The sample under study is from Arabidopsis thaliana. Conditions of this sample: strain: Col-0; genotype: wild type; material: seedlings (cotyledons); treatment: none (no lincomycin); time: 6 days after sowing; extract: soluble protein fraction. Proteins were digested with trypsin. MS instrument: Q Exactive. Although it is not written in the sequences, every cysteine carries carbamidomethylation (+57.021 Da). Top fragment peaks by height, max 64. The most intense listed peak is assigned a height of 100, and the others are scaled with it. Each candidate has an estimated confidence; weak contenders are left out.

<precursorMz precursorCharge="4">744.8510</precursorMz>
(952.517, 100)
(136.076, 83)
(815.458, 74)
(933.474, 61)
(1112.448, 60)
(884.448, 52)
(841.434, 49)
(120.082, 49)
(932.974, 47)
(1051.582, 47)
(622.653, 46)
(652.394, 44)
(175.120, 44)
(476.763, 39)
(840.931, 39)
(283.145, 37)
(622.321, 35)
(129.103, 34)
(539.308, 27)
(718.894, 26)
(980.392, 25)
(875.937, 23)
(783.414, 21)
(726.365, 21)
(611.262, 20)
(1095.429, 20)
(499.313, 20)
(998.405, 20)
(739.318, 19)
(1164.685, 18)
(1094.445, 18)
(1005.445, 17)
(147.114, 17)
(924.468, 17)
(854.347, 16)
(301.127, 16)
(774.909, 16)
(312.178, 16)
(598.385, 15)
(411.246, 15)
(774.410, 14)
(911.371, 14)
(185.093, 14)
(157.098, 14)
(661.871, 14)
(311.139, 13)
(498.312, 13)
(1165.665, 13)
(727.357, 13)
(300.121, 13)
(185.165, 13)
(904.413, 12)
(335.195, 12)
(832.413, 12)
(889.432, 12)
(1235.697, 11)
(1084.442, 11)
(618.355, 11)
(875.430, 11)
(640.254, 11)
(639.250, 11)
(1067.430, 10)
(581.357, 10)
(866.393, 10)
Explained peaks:
175.12,y1 +R
312.18,y2 +H
411.25,y3 +V
539.31,y4 +Q
652.39,y5 +I
815.46,y6 +Y
952.52,y7 +H
476.76,y7++
1051.58,y8 +V
1164.69,y9 +L
1235.70,y10 +A
618.36,y10++
661.87,y11++ +S
718.89,y12++ +N
783.41,y13++ +E
840.93,y14++ +D
884.45,y15++ +S
932.97,y16++ +P
622.32,y16+++
889.43,y23+++
311.14,b2 +YF
611.26,b4 +YH
739.32,b5 +Q
854.35,b6 +D
911.37,b7 +G
998.41,b8 +S
1112.45,b9 +N
774.41,y13-H2O++
774.91,y13-NH3++
832.41,y14-NH3++
875.43,y15-H2O++
875.94,y15-NH3++
924.47,y16-NH3++
980.39,b8-H2O
1094.45,b9-H2O
1095.43,b9-NH3
640.25,b11-NH3++
283.15,a2
157.10,internal-PS-CO
185.09,internal-PS
300.12,internal-PSD
120.08,Imm-F
136.08,Imm-Y
622.65,y16+++ 13C
841.43,y14++ 13C
933.47,y16++ 13C
Sequence: YFYHQDGSNPSDENSALVHYIQVHR (prob. 0.99)
PTMs: none
Elemental formula: C132H186N38O42
Precursor mass error: +5.4 ppm
Explained intensity: 84%
Backbone bonds with an ion: 22 of 24
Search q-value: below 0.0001
Protein: Insulin-degrading enzyme-like 1, peroxisomal (PXM16, O22941)
Location: 739-763
Organism: Arabidopsis thaliana
Measured neutral mass: 2975.375 Da
Order not shown by the fragments: Y1-F2, Y3-H4